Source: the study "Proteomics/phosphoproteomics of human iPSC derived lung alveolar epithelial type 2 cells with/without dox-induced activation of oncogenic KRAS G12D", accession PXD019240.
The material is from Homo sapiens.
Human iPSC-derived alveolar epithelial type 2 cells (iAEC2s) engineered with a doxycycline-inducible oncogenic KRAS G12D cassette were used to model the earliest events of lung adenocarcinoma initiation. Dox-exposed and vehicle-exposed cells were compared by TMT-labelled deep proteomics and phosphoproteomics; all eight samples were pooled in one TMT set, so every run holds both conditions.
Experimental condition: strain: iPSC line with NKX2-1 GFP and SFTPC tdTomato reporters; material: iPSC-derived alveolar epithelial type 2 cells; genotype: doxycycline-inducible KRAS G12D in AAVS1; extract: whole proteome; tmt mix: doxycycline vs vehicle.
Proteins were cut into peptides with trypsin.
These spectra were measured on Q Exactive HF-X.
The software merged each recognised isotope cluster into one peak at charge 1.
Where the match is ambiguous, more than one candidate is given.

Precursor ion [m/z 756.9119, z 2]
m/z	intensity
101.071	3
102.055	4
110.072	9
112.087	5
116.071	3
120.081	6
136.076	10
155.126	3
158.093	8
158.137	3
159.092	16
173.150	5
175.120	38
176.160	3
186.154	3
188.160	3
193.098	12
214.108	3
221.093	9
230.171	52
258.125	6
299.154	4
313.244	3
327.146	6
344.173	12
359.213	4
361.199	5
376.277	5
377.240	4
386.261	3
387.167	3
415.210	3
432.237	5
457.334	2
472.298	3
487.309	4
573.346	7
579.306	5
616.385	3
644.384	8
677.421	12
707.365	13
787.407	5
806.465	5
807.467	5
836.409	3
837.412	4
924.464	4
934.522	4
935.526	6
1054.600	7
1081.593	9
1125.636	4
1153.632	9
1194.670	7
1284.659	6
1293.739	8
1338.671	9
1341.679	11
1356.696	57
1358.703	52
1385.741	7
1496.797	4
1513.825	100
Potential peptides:
  GYVK(+229.16)EQFAWR, 0.99
Modifications: a TMT 6/10/11-plex tag on K4 | Matched intensity: 37% | Backbone bonds with an ion: 7 of 9 | Source protein: Small ribosomal subunit protein eS10 (RPS10, P46783) | Residues: 56-65 | Measured neutral mass: 1511.809 Da | Stretches of unproven order: G1-Y2, V3-K4
Peaks accounted for:
101.071: imm(Q)
102.055: imm(E)
112.087: imm(R-NH3)
120.081: imm(F)
136.076: imm(Y)
158.093: y1-NH3
159.092: imm(W)
175.120: y1
193.098: a2
221.093: b2
230.171: cleaved tag
344.173: y2-NH3
361.199: y2
415.210: y3-NH3
432.237: y3
579.306: y4
677.421: b4
707.365: y5
806.465: b5
836.409: y6
934.522: b6
1081.593: b7